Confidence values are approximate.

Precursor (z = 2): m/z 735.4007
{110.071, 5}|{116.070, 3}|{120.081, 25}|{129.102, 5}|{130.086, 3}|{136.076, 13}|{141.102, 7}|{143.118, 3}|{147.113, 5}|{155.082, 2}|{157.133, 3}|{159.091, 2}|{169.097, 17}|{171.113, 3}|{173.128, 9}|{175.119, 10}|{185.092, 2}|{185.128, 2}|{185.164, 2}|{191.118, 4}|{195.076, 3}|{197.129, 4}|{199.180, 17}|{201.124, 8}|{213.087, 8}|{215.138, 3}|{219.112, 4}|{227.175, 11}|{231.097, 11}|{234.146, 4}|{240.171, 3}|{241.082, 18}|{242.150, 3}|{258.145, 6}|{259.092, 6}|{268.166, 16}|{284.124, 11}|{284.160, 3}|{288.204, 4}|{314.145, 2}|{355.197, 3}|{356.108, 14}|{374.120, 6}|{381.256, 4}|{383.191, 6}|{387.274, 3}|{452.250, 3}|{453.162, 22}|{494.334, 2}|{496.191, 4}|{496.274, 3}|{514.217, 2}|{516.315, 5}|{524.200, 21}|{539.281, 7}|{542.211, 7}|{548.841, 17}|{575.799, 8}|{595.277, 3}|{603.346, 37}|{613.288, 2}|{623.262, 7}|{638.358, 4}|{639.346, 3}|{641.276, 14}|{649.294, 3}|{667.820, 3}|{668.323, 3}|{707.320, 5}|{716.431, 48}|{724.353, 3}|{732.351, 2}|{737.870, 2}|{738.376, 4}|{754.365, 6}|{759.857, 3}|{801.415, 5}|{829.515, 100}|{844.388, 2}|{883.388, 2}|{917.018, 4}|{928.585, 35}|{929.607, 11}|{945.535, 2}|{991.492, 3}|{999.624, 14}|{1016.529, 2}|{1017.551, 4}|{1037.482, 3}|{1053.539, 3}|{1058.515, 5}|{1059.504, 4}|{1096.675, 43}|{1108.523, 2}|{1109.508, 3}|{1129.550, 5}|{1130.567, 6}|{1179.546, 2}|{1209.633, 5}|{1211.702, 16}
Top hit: EEDPAVLISEVLR
Posterior probability: 0.99
Modified residues: none | Theoretical neutral mass: 1468.7773 Da | Mass error: +6.5 ppm | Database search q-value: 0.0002 | Measured neutral mass: 1468.787 Da | Stretches of unproven order: none
What each peak is: 175.119 = y1; 288.204 = y2; 387.274 = y3; 516.315 = y4; 603.346 = y5; 716.431 = y6; 829.515 = y7; 928.585 = y8; 999.624 = y9; 1096.675 = y10; 548.841 = y10++; 1211.702 = y11; 259.092 = b2; 374.120 = b3; 542.211 = b5; 641.276 = b6; 754.365 = b7; 241.082 = b2-H2O; 356.108 = b3-H2O; 453.162 = b4-H2O; 524.200 = b5-H2O; 623.262 = b6-H2O; 231.097 = a2; 514.217 = a5; 613.288 = a6; 141.102 = int(PA-CO); 143.118 = int(AV-CO); 169.097 = int(PA); 171.113 = int(AV); 173.128 = int(IS-CO); 185.092 = int(DP-CO); 199.180 = int(LI-CO); 201.124 = int(IS); 213.087 = int(DP); 227.175 = int(LI); 268.166 = int(PAV); 284.124 = int(DPA); 383.191 = int(DPAV); 494.334 = int(PAVLI)

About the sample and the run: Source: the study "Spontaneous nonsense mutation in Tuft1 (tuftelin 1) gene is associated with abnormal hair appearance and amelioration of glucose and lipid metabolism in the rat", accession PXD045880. The sample is from Rattus norvegicus. Digestion was done with trypsin. Acquisition: HCD on Orbitrap Exploris 480.